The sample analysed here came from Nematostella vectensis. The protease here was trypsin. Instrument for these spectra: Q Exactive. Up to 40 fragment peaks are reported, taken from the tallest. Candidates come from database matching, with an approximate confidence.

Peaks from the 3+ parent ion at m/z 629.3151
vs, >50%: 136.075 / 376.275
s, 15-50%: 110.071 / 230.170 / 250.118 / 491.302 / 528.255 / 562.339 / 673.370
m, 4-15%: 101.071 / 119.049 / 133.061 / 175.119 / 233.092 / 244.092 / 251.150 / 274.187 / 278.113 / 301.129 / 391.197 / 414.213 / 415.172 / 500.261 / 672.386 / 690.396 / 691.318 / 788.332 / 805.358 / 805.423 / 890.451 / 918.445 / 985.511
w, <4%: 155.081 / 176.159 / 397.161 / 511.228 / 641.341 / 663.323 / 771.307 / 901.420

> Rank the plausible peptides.
NYLHYNLYDQADK[+229.1629]
P(correct): 0.99

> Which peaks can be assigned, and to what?
y1 (376.28); y2 (491.30); y3 (562.34); y4 (690.40); y5 (805.42); b2 (278.11); b3 (391.20); b4 (528.26); b5 (691.32); b6 (805.36); b7 (918.45); y4-H2O (672.39); y4-NH3 (673.37); b4-NH3 (511.23); b6-NH3 (788.33); b7-NH3 (901.42); a2 (250.12); a4 (500.26); a5 (663.32); a7 (890.45); int DQ (244.09); int LH (251.15); int HY (301.13); int YLH (414.21); int HYN (415.17); imm. Q (101.07); imm. H (110.07); imm. Y (136.08); whole tag (230.17)

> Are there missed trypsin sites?
None.

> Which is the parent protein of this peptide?
26S proteasome regulatory subunit RPN3 (NEMVEDRAFT_v1g233482, A7SQQ7), residues 219 to 231.